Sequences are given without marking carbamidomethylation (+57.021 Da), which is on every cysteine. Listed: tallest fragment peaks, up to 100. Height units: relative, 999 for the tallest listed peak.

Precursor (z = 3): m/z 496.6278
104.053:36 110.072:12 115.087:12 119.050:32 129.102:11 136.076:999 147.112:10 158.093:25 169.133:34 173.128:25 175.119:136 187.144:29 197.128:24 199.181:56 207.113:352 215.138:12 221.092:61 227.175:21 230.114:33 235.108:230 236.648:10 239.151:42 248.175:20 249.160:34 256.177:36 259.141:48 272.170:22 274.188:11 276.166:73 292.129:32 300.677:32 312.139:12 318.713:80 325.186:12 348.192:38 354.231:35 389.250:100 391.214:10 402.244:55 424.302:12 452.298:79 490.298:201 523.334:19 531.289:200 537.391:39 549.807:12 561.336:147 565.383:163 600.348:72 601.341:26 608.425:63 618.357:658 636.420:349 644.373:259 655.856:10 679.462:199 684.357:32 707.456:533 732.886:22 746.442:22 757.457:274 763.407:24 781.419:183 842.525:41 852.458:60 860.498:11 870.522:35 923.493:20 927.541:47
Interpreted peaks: 175.12 y1 | 276.17 y2 | 389.25 y3 | 490.30 y4 | 561.34 y5 | 618.36 y6 | 781.42 y7 | 391.21 y7 2+ | 852.46 y8 | 923.49 y9 | 256.18 b2 | 452.30 b4 | 565.38 b5 | 636.42 b6 | 318.71 b6 2+ | 707.46 b7 | 354.23 b7 2+ | 870.52 b8 | 927.54 b9 | 158.09 y1-NH3 | 259.14 y2-NH3 | 236.65 y4-H2O 2+ | 272.17 y5-H2O 2+ | 600.35 y6-H2O | 300.68 y6-H2O 2+ | 763.41 y7-H2O | 239.15 b2-NH3 | 274.19 b5-H2O 2+ | 424.30 a4 | 537.39 a5 | 608.43 a6 | 679.46 a7 | 842.53 a8 | 169.13 internal PV-CO | 187.14 internal TI-CO | 197.13 internal PV | 207.11 internal AY-CO | 215.14 internal TI | 221.09 internal YG | 230.11 internal GAT | 235.11 internal AY | 292.13 internal AYG | 136.08 immonium Y
Top hit: VRPVLAAYGATITR [0.99]
Mods: none
Calculated monoisotopic mass: 1486.8620 Da
Intensity explained: 81%
Protein: 3-hydroxyisobutyrate dehydrogenase (mmsB, Q0RCX7)
Protein positions: 147-160
Species: Frankia alni
Measured neutral mass: 1486.862 Da
Order taken from the database: V1-R2, P3-V4

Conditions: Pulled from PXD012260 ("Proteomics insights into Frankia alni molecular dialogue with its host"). Sample: Frankia alni ACN14a. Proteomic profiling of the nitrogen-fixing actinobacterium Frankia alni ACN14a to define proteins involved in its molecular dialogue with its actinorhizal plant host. The peptides come from proteins digested with trypsin. The experiment used Q Exactive as its mass spectrometer.